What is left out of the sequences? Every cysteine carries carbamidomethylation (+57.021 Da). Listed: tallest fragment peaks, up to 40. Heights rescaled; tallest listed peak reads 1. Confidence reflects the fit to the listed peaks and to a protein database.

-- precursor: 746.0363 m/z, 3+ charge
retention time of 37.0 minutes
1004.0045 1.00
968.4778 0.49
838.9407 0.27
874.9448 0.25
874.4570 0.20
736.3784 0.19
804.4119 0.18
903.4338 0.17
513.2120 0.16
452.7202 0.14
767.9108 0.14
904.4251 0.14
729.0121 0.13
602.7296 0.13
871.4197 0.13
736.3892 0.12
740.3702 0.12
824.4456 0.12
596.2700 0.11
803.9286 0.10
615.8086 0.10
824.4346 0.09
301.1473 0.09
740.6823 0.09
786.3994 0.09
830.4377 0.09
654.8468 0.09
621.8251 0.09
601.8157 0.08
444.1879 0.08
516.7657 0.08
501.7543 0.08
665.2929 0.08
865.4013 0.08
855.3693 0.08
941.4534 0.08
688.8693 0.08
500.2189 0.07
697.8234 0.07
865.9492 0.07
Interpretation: TQAGMAAAGSHTGSLASNYTVLK
Confidence: 0.90
PTMs: none | Share of listed intensity explained: 43% | Bonds covered: 6 of 22 | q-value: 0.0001 | Taxon: Candidatus Lokiarchaeum
Annotation:
301.15,b3
697.82,b16-H2O++
740.37,precursor-NH3+++
767.91,y15++
824.45,y7
838.94,y17++
865.95,y18-NH3++
874.46,y18++
968.48,y20++
1004.00,y21++

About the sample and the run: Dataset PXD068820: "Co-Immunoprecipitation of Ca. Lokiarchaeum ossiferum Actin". Source organism: Candidatus Lokiarchaeum ossiferum. Enzyme: trypsin. For these measurements the instrument was timsTOF HT.